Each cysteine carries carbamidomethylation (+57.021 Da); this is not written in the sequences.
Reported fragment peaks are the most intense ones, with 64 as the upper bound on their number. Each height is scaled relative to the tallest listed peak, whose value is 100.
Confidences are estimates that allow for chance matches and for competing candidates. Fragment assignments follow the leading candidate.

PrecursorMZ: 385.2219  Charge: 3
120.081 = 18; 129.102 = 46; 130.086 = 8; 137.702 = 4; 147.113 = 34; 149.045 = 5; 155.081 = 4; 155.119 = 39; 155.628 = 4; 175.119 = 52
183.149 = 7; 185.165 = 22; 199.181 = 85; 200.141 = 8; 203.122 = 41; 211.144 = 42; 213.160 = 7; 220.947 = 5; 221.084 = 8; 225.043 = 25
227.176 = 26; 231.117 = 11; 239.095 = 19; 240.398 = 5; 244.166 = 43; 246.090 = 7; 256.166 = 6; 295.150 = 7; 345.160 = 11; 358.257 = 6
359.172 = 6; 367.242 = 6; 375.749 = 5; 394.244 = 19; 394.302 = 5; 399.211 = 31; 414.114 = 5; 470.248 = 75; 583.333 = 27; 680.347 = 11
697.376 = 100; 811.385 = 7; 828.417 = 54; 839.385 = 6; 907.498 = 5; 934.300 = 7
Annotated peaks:
- y1, 175.12
- y3, 399.21
- y4, 470.25
- y5, 583.33
- y6, 697.38
- y7, 828.42
- b2, 227.18
- y2-NH3, 295.15
- y6-NH3, 680.35
- y7-NH3, 811.39
- a2, 199.18
- internal-IV-CO, 185.17
- internal-VM-CO, 203.12
- internal-IV, 213.16
- internal-VM, 231.12
- internal-MN, 246.09
- internal-VMN, 345.16
Shortlist:
#1 LIVMNLASHR (near certain)
Mods: none; Elemental formula: C50H88N16O13S; Monoisotopic mass: 1152.6437 Da; Mass error: +0.1 ppm; Bonds covered: 7 of 9; Source protein: 60 kDa SS-A/Ro ribonucleoprotein homolog (LOC113494479, A0A7E5VK22); Position in protein: 591-600; Protein's organism: Trichoplusia ni; Measured neutral mass: 1152.644 Da

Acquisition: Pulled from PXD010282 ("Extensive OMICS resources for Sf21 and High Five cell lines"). The study covers Spodoptera frugiperda and Trichoplusia ni. Recorded for this sample: strain: High Five; material: cells; extract: tryptic peptides, high pH reversed-phase prefractionated; method: MaxQuant Andromeda peak list, HCD FTMS. Proteolysis was carried out with trypsin. Fragment m/z values are singly charged equivalents where a charge could be assigned, and as recorded otherwise.